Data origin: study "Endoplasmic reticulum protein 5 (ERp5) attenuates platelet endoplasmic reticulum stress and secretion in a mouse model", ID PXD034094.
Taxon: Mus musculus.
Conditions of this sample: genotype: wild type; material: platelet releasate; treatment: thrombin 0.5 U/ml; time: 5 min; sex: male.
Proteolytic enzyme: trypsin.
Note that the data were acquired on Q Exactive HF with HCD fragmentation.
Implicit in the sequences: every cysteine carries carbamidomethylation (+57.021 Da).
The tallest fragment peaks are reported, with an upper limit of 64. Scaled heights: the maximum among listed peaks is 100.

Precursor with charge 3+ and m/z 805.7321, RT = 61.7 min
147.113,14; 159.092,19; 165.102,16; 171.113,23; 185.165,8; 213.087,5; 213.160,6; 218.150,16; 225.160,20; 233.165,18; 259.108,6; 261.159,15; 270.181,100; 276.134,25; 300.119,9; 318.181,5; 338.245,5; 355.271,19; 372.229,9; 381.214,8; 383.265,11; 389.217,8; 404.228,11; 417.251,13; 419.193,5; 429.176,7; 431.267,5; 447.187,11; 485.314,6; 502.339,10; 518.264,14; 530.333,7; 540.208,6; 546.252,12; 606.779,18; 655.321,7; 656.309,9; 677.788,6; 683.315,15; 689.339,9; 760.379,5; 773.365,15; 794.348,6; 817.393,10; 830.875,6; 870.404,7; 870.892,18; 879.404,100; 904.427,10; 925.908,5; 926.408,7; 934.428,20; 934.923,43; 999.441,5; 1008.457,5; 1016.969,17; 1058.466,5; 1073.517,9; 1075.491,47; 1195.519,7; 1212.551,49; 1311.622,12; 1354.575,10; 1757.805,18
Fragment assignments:
147.113	y1
218.150	y2
404.228	y3
689.339	y6
760.379	y7
817.393	y8
904.427	y9
1075.491	y11
1212.551	y12
606.779	y12 2+
1311.622	y13
656.309	y13 2+
773.365	y15 2+
830.875	y16 2+
1757.805	y17
879.404	y17 2+
1016.969	y19 2+
1073.517	y20 2+
171.113	b2
270.181	b3
383.265	b4
530.333	b5
1058.466	y11-NH3
1195.519	y12-NH3
870.404	y17-H2O 2+
870.892	y17-NH3 2+
934.428	y18-H2O 2+
934.923	y18-NH3 2+
1008.457	y19-NH3 2+
355.271	a4
502.339	a5
185.165	internal VL-CO
213.087	internal PD
213.160	internal VL
233.165	internal LF-CO
261.159	internal LF
276.134	internal FQ
300.119	internal PDS
389.217	internal LFQ
417.251	internal GVLF
447.187	internal PDSF
546.252	internal PDSFV
683.315	internal PDSFVH
159.092	immonium W
Leading candidate: LGVLFQPDSFVHGNSGAGNNWAK (near certain, 99%)
Calculated mass: 2414.1767 Da; Precursor error: -0.9 ppm; Backbone bonds with an ion: 17 of 22; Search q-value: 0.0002; Source protein: Tubulin beta-1 chain (Tubb1, A2AQ07); Position in protein: 81-103; Taxon: Mus musculus; Precursor neutral mass: 2414.174 Da